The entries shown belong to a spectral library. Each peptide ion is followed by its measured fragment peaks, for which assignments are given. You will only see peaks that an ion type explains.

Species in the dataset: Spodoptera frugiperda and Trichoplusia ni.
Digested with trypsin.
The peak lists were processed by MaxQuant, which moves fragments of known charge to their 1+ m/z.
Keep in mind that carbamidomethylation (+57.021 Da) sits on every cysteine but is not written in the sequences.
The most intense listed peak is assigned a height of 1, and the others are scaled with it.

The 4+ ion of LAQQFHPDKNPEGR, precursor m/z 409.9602
157.133,0.28 (a2)
175.119,0.10 (y1)
200.103,0.08 (internal-AQ)
229.622,0.33 (y4^2)
232.140,0.29 (y2)
244.129,0.06 (internal-DK)
285.133,0.08 (internal-FH)
455.224,0.08 (internal-PDKN)
458.236,1.00 (y4)
572.280,0.19 (y5)
700.373,0.11 (y6)
815.403,0.07 (y7)
912.454,0.91 (y8)
Match confidence: 99%

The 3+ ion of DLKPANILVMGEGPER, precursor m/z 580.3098
175.119,0.12 (y1)
201.123,0.14 (a2)
376.718,0.06 (b7^2)
441.212,0.13 (y4-NH3)
458.240,0.32 (y4)
587.275,0.10 (y5)
639.346,0.36 (b6)
644.300,1.00 (y6)
752.432,0.78 (b7)
775.339,0.98 (y7)
865.510,0.23 (b8)
874.407,1.00 (y8)
964.584,0.15 (b9)
Match confidence: 99%

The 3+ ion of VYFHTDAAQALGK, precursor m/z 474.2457
129.102,0.24 (y1-H2O)
130.087,0.10 (y1-NH3)
136.076,0.77 (imm. Y)
147.113,0.24 (y1)
186.124,0.13 (y2-H2O)
204.135,0.54 (y2)
235.144,0.40 (a2)
257.140,0.11 (internal-FH-CO)
285.135,0.56 (internal-FH)
317.219,0.29 (y3)
388.256,0.35 (y4)
448.199,0.26 (internal-YFH)
499.289,0.15 (y5-NH3)
516.318,0.12 (y5)
587.352,0.15 (y6)
658.392,0.14 (y7)
763.336,0.09 (b6)
773.416,0.29 (y8)
834.382,0.17 (b7)
857.446,0.09 (y9-NH3)
874.465,0.87 (y9)
905.417,0.13 (b8)
993.514,0.55 (y10-H2O)
1011.524,1.00 (y10)
1140.581,0.30 (y11-H2O)
1158.587,0.22 (y11)
1303.640,0.25 (y12-H2O)
1321.656,0.41 (y12)
Match confidence: 99%

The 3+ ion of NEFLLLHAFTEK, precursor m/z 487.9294
120.081,0.63 (imm. F)
129.102,0.17 (y1-H2O)
147.113,0.15 (y1)
216.098,0.58 (a2)
233.165,0.19 (internal-FL-CO)
244.093,0.23 (b2)
261.159,0.27 (internal-FL)
366.686,0.30 (y6^2)
423.232,0.52 (y7^2)
595.309,0.58 (y5)
732.366,0.72 (y6)
845.461,0.71 (y7)
958.541,1.00 (y8)
1071.620,0.67 (y9)
Match confidence: 99%